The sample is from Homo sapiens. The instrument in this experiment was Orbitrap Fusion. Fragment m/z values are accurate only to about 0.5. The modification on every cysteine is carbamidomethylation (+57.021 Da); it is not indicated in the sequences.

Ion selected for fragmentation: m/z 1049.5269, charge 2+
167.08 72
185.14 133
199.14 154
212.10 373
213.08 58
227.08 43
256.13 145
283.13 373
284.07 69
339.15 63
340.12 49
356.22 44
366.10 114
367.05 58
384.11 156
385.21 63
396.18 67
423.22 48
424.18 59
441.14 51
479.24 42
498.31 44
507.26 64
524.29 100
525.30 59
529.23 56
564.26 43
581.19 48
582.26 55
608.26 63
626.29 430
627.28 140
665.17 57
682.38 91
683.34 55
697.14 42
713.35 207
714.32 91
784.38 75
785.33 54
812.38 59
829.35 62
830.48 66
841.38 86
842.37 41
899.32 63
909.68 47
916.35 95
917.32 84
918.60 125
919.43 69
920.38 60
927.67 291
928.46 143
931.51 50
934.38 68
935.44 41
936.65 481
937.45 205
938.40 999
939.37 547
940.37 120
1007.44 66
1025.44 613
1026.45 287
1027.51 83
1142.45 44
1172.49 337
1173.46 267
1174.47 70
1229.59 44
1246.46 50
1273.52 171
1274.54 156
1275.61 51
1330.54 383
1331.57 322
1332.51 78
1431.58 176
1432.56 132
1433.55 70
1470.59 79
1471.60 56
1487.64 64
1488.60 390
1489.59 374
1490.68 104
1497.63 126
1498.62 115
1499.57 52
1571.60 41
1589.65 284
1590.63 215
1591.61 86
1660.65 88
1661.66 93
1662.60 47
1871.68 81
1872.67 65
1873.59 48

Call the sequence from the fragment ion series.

The precursor ion at m/z 1049.5269 carries charge 2+, so its neutral mass is 2097.039 Da.

y series, C-terminal residue first, counted from water plus a proton (19.018):
y(n) 185.14: +166.12 = a stretch that the mass alone does not identify
y(n) 256.13: +70.99 = A
y(n) 529.23: +273.10 = possibly C(+57.02) + L/I, or S + W (order not shown)
y(n) 626.29: +97.06 = P
y(n) 713.35: +87.06 = S
y(n) 784.38: +71.03 = A
y(n) 841.38: +57.00 = G
y(n) 938.40: +97.02 = P
y(n) 1025.44: +87.04 = S
y(n) 1172.49: +147.05 = F
y(n) 1273.52: +101.03 = T
y(n) 1330.54: +57.02 = G
y(n) 1431.58: +101.04 = T
y(n) 1488.60: +57.02 = G
y(n) 1589.65: +101.05 = T
y(n) 1660.65: +71.00 = A
y(n) 1871.68: +211.03 = possibly N + P (order not shown)
Difference between MH+ and the last y ion: 226.37 = possibly E + P, or L/I + L/I (order not shown)

Result: <226.37><211.03>ATGTGTFSPGASP<273.10>A<166.12>, incomplete where a mass is shown.

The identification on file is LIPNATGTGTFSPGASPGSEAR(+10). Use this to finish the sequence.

The gap of 226.37 is LI, calculated 226.168.
The gap of 211.03 is PN, calculated 211.096.
The gap of 273.10 is GSE, calculated 273.096.
The gap of 166.12 is R(+10), calculated 166.109.
Calculated mass 2097.037 Da; observed 2097.039 Da.

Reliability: 99%
Interpreted peaks:
m/z 185.14: y1 +R(+10)
m/z 256.13: y2 +A
m/z 529.23: y5 +GSE
m/z 626.29: y6 +P
m/z 713.35: y7 +S
m/z 784.38: y8 +A
m/z 841.38: y9 +G
m/z 938.40: y10 +P
m/z 1025.44: y11 +S
m/z 1172.49: y12 +F
m/z 1273.52: y13 +T
m/z 1330.54: y14 +G
m/z 1431.58: y15 +T
m/z 1488.60: y16 +G
m/z 1589.65: y17 +T
m/z 1660.65: y18 +A
m/z 1871.68: y20 +PN
m/z 936.65: y20++
m/z 227.08: b2 +LI
m/z 167.08: y1-H2O
m/z 608.26: y6-H2O
m/z 1007.44: y11-H2O
m/z 1470.59: y16-H2O
m/z 1571.60: y17-H2O
m/z 1142.45: b12-H2O
m/z 199.14: a2
m/z 582.26: a6
m/z 1229.59: a13
m/z 627.28: y6 13C
m/z 714.32: y7 13C
m/z 842.37: y9 13C
m/z 939.37: y10 13C
m/z 1026.45: y11 13C
m/z 1173.46: y12 13C
m/z 1274.54: y13 13C
m/z 1331.57: y14 13C
m/z 1432.56: y15 13C
m/z 1489.59: y16 13C
m/z 1590.63: y17 13C
m/z 1661.66: y18 13C
m/z 1872.67: y20 13C